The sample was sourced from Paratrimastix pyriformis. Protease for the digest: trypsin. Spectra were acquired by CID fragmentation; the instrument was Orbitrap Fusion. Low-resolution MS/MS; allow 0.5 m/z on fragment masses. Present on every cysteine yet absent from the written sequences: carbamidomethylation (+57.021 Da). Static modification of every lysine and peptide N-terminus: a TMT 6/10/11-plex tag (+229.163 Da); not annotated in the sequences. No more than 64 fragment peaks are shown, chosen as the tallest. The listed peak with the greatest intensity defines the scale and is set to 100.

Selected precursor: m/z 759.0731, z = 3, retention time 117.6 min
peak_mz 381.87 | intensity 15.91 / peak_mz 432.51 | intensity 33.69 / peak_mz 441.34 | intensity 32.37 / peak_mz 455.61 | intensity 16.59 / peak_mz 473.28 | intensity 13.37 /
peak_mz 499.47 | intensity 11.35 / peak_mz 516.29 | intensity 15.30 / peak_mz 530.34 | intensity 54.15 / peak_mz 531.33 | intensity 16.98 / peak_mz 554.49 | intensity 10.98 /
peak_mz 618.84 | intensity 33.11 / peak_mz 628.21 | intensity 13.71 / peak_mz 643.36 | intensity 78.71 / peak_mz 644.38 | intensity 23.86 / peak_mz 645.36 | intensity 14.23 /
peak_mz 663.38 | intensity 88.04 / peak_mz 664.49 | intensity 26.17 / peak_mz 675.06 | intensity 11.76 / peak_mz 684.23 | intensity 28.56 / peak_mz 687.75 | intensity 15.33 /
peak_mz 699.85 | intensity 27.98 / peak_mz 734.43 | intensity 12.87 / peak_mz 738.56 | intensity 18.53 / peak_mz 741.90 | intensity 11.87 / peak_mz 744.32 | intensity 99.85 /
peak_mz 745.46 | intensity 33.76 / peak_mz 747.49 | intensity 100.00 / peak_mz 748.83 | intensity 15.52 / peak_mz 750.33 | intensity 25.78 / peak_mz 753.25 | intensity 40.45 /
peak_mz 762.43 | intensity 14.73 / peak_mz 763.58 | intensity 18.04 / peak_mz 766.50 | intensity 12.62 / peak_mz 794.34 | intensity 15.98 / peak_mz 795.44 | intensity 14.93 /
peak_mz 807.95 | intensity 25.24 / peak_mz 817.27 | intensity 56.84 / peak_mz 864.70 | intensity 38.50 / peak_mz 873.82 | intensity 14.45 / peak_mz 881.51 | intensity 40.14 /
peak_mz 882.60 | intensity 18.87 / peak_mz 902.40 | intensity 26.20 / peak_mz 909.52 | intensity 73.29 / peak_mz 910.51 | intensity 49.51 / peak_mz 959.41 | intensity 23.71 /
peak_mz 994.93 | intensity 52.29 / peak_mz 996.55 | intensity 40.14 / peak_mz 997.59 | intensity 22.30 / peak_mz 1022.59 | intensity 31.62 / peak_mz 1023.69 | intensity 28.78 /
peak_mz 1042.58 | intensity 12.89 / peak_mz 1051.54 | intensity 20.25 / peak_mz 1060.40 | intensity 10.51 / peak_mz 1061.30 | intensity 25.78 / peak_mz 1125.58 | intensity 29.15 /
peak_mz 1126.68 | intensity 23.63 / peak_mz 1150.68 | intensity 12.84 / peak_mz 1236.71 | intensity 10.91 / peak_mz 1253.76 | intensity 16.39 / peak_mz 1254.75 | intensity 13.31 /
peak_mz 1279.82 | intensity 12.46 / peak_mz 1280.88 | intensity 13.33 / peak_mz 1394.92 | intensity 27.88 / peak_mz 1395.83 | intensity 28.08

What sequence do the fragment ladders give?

The precursor ion at m/z 759.0731 carries charge 3+, so its neutral mass is 2274.197 Da.

y series from the C-terminal end, starting value H2O + H+ (19.018):
y 473.28: +454.26 = a mass that would fit K(+229.16) + P
y 530.34: +57.06 = G
y 643.36: +113.02 = L/I
y 744.32: +100.96 = T
y 881.51: +137.19 = H
y 996.55: +115.04 = D
y 1125.58: +129.03 = E
y 1253.76: +128.18 = Q
Gap between the last y ion and the whole peptide (MH+): 1021.44 = residues not identified by this step

In the b series, reading runs from the N-terminus and begins at a proton (1.007):
b 516.29: +515.28 = residues not identified by this step
b 663.38: +147.09 = F
b 762.43: +99.05 = V
b 909.52: +147.09 = F
b 1022.59: +113.07 = L/I
b 1150.68: +128.09 = Q
b 1279.82: +129.14 = E

Together the steps give <gap 515.28>FVFLQEDHTLG<gap 454.26>, with each open stretch written as its mass. Leu and Ile weigh the same, so both are written L.

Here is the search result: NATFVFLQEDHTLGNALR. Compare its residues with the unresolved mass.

(tmt)-NAT weighs 515.291, for the gap of 515.28.
NALR weighs 454.265, for the gap of 454.26.
Total: 2274.196 Da calculated, 2274.197 Da from the precursor.

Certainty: 99%
Peak annotations: 473.28 [y4], 530.34 [y5 +G], 643.36 [y6 +L], 744.32 [y7 +T], 881.51 [y8 +H], 441.34 [y8++], 996.55 [y9 +D], 1125.58 [y10 +E], 1253.76 [y11 +Q], 516.29 [b3 +NAT], 663.38 [b4 +F], 762.43 [b5 +V], 909.52 [b6 +F], 1022.59 [b7 +L], 1150.68 [b8 +Q], 1279.82 [b9 +E], 766.50 [b11++ +DH], 817.27 [b12++ +T], 994.93 [b16++], 1051.54 [b17++ +L], 554.49 [y10-H2O++], 675.06 [y12-H2O++], 807.95 [b12-H2O++], 864.70 [b13-H2O++], 734.43 [a5], 753.25 [prec-H2O+++], 531.33 [y5 isotope], 644.38 [y6 isotope], 664.49 [b4 isotope], 745.46 [y7 isotope], 882.60 [y8 isotope], 910.51 [b6 isotope], 997.59 [y9 isotope], 1126.68 [y10 isotope], 1254.75 [y11 isotope]